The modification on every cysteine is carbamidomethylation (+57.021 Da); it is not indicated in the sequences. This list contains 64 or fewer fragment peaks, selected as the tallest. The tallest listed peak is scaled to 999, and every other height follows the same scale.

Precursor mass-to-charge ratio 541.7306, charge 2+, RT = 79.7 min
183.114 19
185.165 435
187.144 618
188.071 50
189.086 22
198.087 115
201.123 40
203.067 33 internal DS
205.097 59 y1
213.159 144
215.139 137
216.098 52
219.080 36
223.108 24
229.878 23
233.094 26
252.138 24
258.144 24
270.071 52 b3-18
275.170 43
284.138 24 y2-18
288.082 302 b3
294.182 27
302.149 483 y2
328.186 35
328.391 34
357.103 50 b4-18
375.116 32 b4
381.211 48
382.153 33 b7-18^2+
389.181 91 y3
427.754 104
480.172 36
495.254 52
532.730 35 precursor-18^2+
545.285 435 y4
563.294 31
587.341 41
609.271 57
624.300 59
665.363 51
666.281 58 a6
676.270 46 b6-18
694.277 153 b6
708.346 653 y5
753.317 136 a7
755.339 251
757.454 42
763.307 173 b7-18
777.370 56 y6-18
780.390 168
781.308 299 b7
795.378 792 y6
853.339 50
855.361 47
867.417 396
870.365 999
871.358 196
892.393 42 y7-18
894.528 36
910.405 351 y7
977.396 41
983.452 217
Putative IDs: {"DGDSYRSPW": 0.99}
Mods: none | Elemental formula: C47H63N13O17 | Matched intensity: 47% | Bond coverage: 7 of 8 | From protein: F-actin-capping protein subunit beta (CAPZB, P47756) | Observed mass: 1081.447 Da | Order not shown by the fragments: D1-G2

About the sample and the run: Species: Homo sapiens. Human cell lysate tryptic digest; online SCX (homemade column, salt steps 5–500 mM plus flow-through) to trap to 50 cm EASY-Spray C18 RP UHPLC, or 1D RP gradients 45–600 min; Q Exactive DDA. Conditions of this sample: run type: fraction series; material: cell lysate tryptic digest; method: 2D SCX-RP UHPLC-MS/MS, long gradients; fraction: SCX 10 mM salt step. Fragment ions were generated by HCD.